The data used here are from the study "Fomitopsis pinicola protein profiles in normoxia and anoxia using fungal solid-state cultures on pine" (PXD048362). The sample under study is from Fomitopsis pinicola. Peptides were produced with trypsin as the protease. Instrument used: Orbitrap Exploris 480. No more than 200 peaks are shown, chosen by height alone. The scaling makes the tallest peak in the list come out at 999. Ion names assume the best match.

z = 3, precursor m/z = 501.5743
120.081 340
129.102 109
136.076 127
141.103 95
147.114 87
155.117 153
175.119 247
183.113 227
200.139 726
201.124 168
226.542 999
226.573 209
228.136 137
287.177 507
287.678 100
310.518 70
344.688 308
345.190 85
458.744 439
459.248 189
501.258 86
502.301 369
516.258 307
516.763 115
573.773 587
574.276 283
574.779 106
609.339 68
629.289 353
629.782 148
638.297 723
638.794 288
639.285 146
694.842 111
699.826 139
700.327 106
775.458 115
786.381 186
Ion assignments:
* 175.12 = y1
* 200.14 = a2
* 228.14 = b2
* 287.18 = y4^2+
* 287.68 = y4^2+ M+1
* 344.69 = y5^2+
* 345.19 = y5^2+ M+1
* 458.74 = y7^2+
* 459.25 = y7^2+ M+1
* 516.26 = y8^2+
* 516.76 = y8^2+ M+1
* 573.77 = y9^2+
* 574.28 = y9^2+ M+1
* 574.78 = y9^2+ M+2
* 629.29 = y10-H2O^2+
* 629.78 = y10-NH3^2+
* 638.30 = y10^2+
* 638.79 = y10^2+ M+1
* 694.84 = y11^2+
* 786.38 = y6-NH3
Proposed peptides:
#1 NLEDDIDDERLR - firm
Modified residues: none
Elemental formula: C60H99N19O26
Monoisotopic mass: 1501.7009 Da
Precursor error: +0.1 ppm
Bonds covered: 8 of 11
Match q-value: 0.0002
Observed mass: 1501.701 Da
Order taken from the database: I6-D7, E9-L11